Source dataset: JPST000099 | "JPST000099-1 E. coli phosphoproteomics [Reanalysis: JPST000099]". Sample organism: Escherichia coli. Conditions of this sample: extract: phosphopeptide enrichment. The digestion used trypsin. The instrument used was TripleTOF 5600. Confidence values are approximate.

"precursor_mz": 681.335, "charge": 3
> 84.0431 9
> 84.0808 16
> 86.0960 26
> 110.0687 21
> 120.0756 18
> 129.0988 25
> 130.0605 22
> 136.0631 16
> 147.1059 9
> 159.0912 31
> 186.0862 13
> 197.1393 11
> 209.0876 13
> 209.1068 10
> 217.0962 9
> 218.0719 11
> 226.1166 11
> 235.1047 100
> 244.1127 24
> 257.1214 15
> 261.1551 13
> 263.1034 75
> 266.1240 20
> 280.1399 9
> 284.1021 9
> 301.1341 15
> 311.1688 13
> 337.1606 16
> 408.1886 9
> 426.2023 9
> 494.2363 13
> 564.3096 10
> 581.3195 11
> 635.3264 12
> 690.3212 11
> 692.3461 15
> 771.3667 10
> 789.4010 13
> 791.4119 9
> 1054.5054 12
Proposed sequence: DFLWGGAVAAHQVEGGWNK
Chance of being right: 90%
Other possibilities: none close
Modified residues: none; Chemical formula: C94H132N26O26; Intensity explained: 54%; Bond coverage: 4 of 18; Species: Escherichia coli; Neutral mass: 2040.983 Da; Order taken from the database: D1-F2, L3-A10, H11-V13, E14-W17, N18-K19
Fragment ions: 235.1047 -> a2 | 263.1034 -> b2 | 159.0912 -> imm. W | 86.0960 -> imm. L/I | 110.0687 -> imm. H | 266.1240 -> internal-HQ | 84.0808 -> imm. K-NH3 | 337.1606 -> internal-AHQ | 186.0862 -> internal-GGA | 261.1551 -> y2 | 494.2363 -> internal-HQVE | 1054.5054 -> y9 | 690.3212 -> y6 | 84.0431 -> imm. E-H2O | 280.1399 -> internal-AAH